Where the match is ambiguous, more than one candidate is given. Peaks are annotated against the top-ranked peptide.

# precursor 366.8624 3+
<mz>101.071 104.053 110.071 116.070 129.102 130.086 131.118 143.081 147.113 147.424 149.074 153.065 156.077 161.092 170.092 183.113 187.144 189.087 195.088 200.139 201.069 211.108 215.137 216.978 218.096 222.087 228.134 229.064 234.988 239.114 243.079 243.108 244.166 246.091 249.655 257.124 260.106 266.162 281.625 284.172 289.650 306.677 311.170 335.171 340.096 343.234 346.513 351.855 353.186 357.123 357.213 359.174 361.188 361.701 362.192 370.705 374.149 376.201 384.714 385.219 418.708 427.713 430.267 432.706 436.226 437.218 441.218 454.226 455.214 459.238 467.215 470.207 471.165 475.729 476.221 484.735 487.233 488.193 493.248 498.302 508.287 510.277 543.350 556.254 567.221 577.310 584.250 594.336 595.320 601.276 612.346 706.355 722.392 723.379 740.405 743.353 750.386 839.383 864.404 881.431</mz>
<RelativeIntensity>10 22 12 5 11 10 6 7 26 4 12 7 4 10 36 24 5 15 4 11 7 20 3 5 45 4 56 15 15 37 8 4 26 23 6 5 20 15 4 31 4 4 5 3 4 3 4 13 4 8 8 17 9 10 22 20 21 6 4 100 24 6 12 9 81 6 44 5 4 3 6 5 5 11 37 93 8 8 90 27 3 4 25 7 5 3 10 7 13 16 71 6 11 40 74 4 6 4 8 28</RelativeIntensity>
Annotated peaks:
- 147.11: y1
- 284.17: y2
- 385.22: y3
- 498.30: y4
- 249.66: y4^2+
- 612.35: y5
- 306.68: y5^2+
- 740.41: y6
- 370.71: y6^2+
- 436.23: y7^2+
- 493.25: y8^2+
- 228.13: b2
- 359.17: b3
- 487.23: b4
- 601.28: b5
- 129.10: y1-H2O
- 130.09: y1-NH3
- 266.16: y2-H2O
- 594.34: y5-H2O
- 595.32: y5-NH3
- 722.39: y6-H2O
- 723.38: y6-NH3
- 361.70: y6-H2O^2+
- 362.19: y6-NH3^2+
- 427.71: y7-NH3^2+
- 484.74: y8-NH3^2+
- 211.11: b2-NH3
- 470.21: b4-NH3
- 584.25: b5-NH3
- 200.14: a2
- 459.24: a4
- 361.19: precursor-NH3^3+
- 187.14: internal-IT-CO
- 215.14: internal-IT
- 218.10: internal-NM-CO
- 239.11: internal-TH
- 243.11: internal-QN
- 246.09: internal-NM
- 260.11: internal-MQ
- 374.15: internal-NMQ
- 488.19: internal-NMQN
- 101.07: Imm-Q
- 104.05: Imm-M
- 110.07: Imm-H
Possible sequences: {"LNMQNITHK": 0.99}
Modified residues: none
Monoisotopic mass: 1097.5652 Da
Order not shown by the fragments: none

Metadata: Peptides were fragmented with HCD. Sample: chemically synthesised peptides.